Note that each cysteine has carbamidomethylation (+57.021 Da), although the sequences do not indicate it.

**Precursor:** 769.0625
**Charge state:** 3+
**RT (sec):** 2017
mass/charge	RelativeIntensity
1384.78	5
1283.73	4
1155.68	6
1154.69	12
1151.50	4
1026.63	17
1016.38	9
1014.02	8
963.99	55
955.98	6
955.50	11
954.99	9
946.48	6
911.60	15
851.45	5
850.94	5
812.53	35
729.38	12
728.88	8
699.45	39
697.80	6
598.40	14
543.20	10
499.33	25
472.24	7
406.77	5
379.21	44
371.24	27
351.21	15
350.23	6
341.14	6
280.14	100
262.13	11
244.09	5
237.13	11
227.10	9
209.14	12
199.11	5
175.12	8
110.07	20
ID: AAHVPENSDTEQDVLTVKPVR, 99%
Chemical formula: C98H161N29O35; Intensity explained: 89%; Backbone bonds with an ion: 14 of 20; Observed mass: 2304.166 Da
Labelled peaks: 110.07 imm(H) | 175.12 y1 | 199.11 internal-PE-CO | 209.14 internal-HV-CO | 227.10 internal-PE | 237.13 internal-HV | 244.09 internal-EN | 262.13 b3-H2O | 280.14 b3 | 341.14 internal-PEN | 350.23 y6^2 | 351.21 a4 | 371.24 y3 | 379.21 b4 | 406.77 y7^2 | 499.33 y4 | 543.20 internal-PENSD | 598.40 y5 | 697.80 b13^2 | 699.45 y6 | 812.53 y7 | 850.94 y15^2 | 911.60 y8 | 954.99 y17-H2O^2 | 955.50 y17-H2O^2 13C | 963.99 y17^2 | 1026.63 y9 | 1151.50 b11 | 1154.69 y10 | 1283.73 y11 | 1384.78 y12

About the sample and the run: Spectra were acquired by HCD fragmentation. Material: synthetic peptides.